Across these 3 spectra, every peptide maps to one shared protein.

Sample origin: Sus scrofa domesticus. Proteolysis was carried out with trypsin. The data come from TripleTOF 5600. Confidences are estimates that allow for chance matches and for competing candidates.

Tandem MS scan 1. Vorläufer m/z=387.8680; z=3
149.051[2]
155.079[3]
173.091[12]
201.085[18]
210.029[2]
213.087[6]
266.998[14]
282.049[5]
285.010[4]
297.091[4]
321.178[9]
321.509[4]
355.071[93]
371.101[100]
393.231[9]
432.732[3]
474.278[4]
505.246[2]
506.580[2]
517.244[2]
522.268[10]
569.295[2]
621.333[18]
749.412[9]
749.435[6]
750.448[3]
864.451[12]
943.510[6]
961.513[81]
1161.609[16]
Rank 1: AEPDKVEAFR
Reliability: 99%
Peak labels:
y8 961.513
y5 621.333
b2 201.085
y7 864.451
a2 173.091
y4 522.268
y3 393.231
y6 749.435
y8-H2O 943.510
y7 2+ 432.732
y4-NH3 505.246
internal PDKVE 569.295

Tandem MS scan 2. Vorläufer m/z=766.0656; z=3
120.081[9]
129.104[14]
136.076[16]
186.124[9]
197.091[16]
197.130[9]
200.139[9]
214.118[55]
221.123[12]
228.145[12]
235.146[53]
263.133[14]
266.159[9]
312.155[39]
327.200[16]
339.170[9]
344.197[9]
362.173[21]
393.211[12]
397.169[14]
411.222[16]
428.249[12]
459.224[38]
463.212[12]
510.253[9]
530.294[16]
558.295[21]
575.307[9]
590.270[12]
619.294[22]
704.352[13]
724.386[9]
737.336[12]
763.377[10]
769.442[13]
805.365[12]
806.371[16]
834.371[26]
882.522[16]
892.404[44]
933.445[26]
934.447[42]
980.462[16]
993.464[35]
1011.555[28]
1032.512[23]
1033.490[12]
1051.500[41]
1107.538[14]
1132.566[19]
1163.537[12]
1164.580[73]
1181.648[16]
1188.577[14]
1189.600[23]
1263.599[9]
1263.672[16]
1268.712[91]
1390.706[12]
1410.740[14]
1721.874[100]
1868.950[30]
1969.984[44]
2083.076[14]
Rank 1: VNITFPVDFVIADKFEENAK
Reliability: 99%
Peak labels:
y15 1721.874
y10 1164.580
b2 214.118
y17 1969.984
y9 1051.500
internal PVD 312.155
internal FPVD 459.224
y16 1868.950
b5-NH3 558.295
b2-NH3 197.091
b4-NH3 411.222
y8 980.462
b3 327.200
y11 1263.672
y12 1410.740
y1-H2O 129.104
y18 2083.076
b4 428.249
y5 590.270
y6 737.336
y9-H2O 1033.490
y13 2+ 763.377
imm(F) 120.081
a2 186.124
y2-H2O 200.139
internal FPV 344.197

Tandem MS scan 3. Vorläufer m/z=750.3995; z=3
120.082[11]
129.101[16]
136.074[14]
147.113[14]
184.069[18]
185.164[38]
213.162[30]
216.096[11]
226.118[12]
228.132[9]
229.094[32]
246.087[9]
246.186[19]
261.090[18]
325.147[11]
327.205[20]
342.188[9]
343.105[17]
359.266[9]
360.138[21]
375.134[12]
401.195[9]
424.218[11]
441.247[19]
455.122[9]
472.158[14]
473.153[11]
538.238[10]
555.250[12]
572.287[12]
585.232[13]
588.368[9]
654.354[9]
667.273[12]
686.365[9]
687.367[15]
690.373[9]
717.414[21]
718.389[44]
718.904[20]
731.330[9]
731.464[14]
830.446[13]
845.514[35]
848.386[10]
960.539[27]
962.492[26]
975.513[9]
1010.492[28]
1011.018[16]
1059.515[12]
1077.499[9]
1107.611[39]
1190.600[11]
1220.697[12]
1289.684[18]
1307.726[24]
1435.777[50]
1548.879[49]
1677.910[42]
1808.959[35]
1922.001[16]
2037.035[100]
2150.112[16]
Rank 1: VLNNMEIGASLFDKEGATIVK
Reliability: 99%
Peak labels:
y19 2037.035
y14 1435.777
y15 1548.879
y14 2+ 718.389
y16 1677.910
y10 1107.611
a2 185.164
y8 845.514
y17 1808.959
internal NN 229.094
b2 213.162
y19-NH3 2+ 1010.492
y9 960.539
y12 1307.726
y7 717.414
b3 327.205
b4 441.247
y2 246.186
internal ME 261.090
y20 2150.112
y1 147.113
y16-H2O 2+ 830.446
b5 572.287
y11 1220.697
b5-NH3 555.250
internal NME 375.134
imm(F) 120.082
internal GAS 216.096
b4-NH3 424.218
y6 588.368
y3 359.266
y12 2+ 654.354

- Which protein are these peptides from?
  Phosphoglycerate kinase 2 (PGK2, Q6RI85).

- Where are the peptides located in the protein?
  AEPDKVEAFR (142-151), VLNNMEIGASLFDKEGATIVK (247-267), VNITFPVDFVIADKFEENAK (278-297).

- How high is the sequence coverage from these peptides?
  In residues: 51 of 417, or 12%.